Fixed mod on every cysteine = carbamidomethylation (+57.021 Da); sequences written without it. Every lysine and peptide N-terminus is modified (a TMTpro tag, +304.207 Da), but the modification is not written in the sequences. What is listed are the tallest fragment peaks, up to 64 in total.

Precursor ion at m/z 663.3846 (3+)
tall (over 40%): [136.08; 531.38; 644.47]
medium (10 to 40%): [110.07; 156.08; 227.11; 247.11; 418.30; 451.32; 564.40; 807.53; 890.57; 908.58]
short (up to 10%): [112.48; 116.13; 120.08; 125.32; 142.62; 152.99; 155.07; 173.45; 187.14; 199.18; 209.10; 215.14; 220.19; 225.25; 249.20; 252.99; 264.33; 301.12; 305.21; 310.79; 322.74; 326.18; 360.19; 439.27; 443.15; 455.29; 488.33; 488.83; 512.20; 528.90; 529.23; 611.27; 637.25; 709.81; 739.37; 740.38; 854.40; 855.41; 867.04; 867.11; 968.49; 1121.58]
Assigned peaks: 110.07 (H immonium) | 136.08 (Y immonium) | 156.08 (y(1)) | 187.14 (TI-CO internal) | 209.10 (y(2)-H2O) | 215.14 (TI internal) | 227.11 (y(2)) | 301.12 (NGE internal) | 305.21 (whole tag) | 326.18 (y(3)) | 418.30 (b(1)) | 439.27 (y(4)) | 531.38 (b(2)) | 644.47 (b(3)) | 739.37 (y(7)) | 807.53 (b(4)) | 854.40 (y(8)) | 890.57 (b(5)-H2O) | 908.58 (b(5))
Best candidate: LLLYTILDNGELVAH
Chance of being right: 99%
Alternative assignments: none found
Modified residues: only the fixed ones | Chemical formula: C86[13C]7H151N19[15N]2O26 | Calculated mass: 1987.1315 Da | Precursor error: +0.3 ppm | Matched intensity: 71% | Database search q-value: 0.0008 | From protein: Alpha-2-macroglobulin (LOC103057914, A0A9F5J5F3)

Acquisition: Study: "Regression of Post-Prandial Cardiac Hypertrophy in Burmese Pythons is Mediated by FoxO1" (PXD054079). Sample from Python bivittatus. The sample: material: heart ventricle tissue; mixed: pooled feeding timepoints (TMT multiplex). Digestion protease: trypsin. Instrument | Q Exactive HF-X. Fragment peaks have been charge-reduced to 1+ wherever their charge could be determined.